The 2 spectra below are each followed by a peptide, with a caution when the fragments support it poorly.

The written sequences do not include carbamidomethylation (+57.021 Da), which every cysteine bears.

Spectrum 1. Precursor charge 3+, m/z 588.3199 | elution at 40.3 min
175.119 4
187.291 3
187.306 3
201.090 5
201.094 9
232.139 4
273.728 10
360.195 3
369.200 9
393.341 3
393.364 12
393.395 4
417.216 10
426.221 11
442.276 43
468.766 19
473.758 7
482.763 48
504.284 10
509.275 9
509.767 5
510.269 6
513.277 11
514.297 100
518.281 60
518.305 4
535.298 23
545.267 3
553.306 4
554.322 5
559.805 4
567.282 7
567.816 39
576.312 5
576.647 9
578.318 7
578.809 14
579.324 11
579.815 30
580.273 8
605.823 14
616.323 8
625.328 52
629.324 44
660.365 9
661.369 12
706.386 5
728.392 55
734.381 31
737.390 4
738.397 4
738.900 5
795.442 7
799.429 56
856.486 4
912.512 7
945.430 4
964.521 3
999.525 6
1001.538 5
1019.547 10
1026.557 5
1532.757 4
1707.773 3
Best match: SSLKHPSNIAVDPIER
Chance of being right: 99%
Residues whose order the peaks leave open: S1-L3, K4-H5, P6-S7, P13-E15
Interpreted peaks: y4 514.30; b10^2 518.28; y7 799.43; y6 728.39; b12^2 625.33; b9^2 482.76; y5 629.32; b11^2 567.82; b5-H2O 535.30; y11^2 605.82; b8^2 426.22; b8-H2O^2 417.22; b7^2 369.20; b10-H2O^2 509.28; b12-H2O^2 616.32; b9-H2O^2 473.76; y8 912.51; b10-NH3^2 13C 510.27; y13^2 13C 738.90; y9 1026.56; b10-NH3^2 509.77; y13^2 738.40; b7 737.39; y1 175.12; b5 553.31; b9 964.52; b7-H2O^2 360.20

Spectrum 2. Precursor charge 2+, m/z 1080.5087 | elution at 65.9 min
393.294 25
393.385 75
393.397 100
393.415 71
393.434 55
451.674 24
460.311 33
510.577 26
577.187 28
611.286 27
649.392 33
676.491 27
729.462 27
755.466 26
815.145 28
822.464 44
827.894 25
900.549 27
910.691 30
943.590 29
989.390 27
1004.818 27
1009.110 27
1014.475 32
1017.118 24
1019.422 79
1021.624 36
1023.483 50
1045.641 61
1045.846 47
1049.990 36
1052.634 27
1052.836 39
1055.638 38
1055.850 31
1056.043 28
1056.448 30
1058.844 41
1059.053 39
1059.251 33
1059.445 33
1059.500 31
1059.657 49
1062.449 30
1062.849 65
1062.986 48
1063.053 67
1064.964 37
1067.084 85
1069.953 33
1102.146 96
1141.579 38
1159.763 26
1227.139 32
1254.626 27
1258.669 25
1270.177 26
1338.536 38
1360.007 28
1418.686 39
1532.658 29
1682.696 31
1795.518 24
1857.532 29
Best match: (+43.01)-AGIYYMNYDGFNTFSILK
Chance of being right: 30%
Other possibilities: none of these, probability 70%
Interpreted peaks: b8 1019.42; y17^2 1023.48; y7 822.46; y12 1418.69; b11 1338.54; y10 1141.58; y4 460.31; y17-H2O^2 1014.48; b14-H2O 1682.70; b5 611.29

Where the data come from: Origin (species): Mus musculus. Urine exosomes isolated by differential ultracentrifugation, DTT-treated, urea-denatured, reduced, alkylated, trypsin digested, C18 cleanup; nano-HPLC coupled to LTQ XL Orbitrap, CID top3, label-free quantitation, triplicate runs. The proteins had been digested by trypsin. MS2 fragmentation method: CID.